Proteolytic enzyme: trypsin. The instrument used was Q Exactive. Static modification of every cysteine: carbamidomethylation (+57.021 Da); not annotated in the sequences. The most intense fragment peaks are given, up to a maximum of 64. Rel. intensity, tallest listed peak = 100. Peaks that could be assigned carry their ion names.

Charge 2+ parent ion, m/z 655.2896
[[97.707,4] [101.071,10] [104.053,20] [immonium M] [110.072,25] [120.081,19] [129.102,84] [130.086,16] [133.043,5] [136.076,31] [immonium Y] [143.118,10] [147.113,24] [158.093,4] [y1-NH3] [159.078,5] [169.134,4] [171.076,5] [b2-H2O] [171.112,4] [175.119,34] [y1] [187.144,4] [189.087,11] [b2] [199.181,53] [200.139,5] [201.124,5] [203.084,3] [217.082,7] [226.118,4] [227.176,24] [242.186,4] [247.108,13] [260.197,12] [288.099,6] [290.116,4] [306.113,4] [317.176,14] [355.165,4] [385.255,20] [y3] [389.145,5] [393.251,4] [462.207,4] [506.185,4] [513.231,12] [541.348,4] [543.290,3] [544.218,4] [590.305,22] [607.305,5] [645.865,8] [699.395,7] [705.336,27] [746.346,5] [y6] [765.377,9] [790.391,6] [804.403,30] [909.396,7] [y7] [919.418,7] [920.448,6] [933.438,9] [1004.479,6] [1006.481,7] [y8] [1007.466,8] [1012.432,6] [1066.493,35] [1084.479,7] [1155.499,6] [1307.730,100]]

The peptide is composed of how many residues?
11 residues.

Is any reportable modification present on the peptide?
No, none.

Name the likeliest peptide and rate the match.
1. TSDPYMDDPIR, 99%

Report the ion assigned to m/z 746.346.
Assignment for m/z 746.346: y6, i.e. the last 6 residues (MDDPIR), charge 1+.

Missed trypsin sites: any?
No, none.

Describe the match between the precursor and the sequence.
By calculation the m/z is 655.2901, which means an error of -0.7 ppm.